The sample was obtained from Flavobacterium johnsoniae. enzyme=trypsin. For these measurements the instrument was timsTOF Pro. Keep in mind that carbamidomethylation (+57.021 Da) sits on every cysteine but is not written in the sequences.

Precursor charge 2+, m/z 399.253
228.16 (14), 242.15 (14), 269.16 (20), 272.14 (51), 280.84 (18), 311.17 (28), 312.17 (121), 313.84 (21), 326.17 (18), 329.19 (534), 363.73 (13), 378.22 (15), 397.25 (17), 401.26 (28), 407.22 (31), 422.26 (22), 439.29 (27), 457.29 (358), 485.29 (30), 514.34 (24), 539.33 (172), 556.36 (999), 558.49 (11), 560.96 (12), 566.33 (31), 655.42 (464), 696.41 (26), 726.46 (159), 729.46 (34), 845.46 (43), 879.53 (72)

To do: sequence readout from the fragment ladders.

The precursor at m/z 399.253 with charge 2+ has a neutral mass of 796.491 Da.

y-ion series, C-terminus onward, starting at 19.018 (water plus a proton):
y 329.19: +310.17 = unidentified residues
y 457.29: +128.10 = K
y 556.36: +99.07 = V
y 655.42: +99.06 = V
y 726.46: +71.04 = A
How far from the last y ion to MH+? 71.04 = A

Result: AAVVK<310.17>, incomplete where a mass is shown.

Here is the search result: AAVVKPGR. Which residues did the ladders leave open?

310.17 Da is PGR, whose residues add up to 310.175.
The peptide's calculated mass is 796.492 Da.

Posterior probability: 99%
Interpreted peaks:
  242.15 b3
  312.17 y3-NH3
  329.19 y3
  363.73 y7^2+
  457.29 y4
  539.33 y5-NH3
  556.36 y5
  655.42 y6
  726.46 y7